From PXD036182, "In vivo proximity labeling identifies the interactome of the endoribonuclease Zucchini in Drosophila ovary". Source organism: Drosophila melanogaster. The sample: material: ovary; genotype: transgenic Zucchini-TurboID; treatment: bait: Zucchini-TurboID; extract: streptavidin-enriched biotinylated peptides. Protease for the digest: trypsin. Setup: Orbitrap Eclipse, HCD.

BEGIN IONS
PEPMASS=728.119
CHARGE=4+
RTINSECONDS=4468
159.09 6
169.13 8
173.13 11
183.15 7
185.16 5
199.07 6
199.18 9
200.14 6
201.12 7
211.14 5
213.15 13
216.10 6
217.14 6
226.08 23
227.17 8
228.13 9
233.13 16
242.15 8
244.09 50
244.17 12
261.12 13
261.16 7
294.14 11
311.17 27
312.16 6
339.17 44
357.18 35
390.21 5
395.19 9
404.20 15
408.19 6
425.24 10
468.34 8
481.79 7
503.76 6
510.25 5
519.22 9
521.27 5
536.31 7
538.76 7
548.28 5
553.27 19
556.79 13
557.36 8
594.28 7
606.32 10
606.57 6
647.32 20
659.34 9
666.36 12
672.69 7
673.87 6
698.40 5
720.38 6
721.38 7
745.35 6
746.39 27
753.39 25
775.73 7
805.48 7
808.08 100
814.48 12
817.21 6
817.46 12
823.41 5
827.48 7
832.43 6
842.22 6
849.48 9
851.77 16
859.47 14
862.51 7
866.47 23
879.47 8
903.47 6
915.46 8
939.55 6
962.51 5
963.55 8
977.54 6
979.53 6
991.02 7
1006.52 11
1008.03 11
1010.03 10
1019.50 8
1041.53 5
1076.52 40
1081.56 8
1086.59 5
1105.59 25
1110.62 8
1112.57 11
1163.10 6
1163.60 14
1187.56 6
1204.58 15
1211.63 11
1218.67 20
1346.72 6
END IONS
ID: ENLMPYFPRIMTVLQGC[+57.0215]LVKDC[+57.0215]PK (confidence 0.99)
PTMs: carbamidomethylation on C17 and carbamidomethylation on C22
Bond coverage: 16 of 23
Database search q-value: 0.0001
Observed mass: 2908.447 Da
Residues whose order the peaks leave open: E1-N2, P8-V13, P23-K24
Ions assigned: y20+++ (808.08) | b2 (244.09) | b3-H2O (339.17) | y9 (1076.52) | b3 (357.18) | y6 (746.39) | b2-H2O (226.08) | y5 (647.32) | y21+++ (851.77) | PY-CO internal (233.13) | y3 (404.20) | y10 (1204.58) | y7 (859.47) | y19++ iso1 (1163.60) | PY internal (261.12) | y2 (244.17) | y20++ (1211.63) | TV-CO internal (173.13) | y17++ (1008.03) | y11++ (659.34) | y4 (519.22) | NL internal (228.13) | LQ internal (242.15) | y8 (1019.50) | y18++ (1081.56) | y10-NH3++ (594.28) | TV internal (201.12) | y9++ (538.76) | y19+++ (775.73) | y18+++ (721.38) | y19++ (1163.10) | PYF internal (408.19) | a2 (216.10) | y10-NH3 (1187.56) | NL-CO internal (200.14) | y8++ (510.25) | PRIMTV internal (698.40)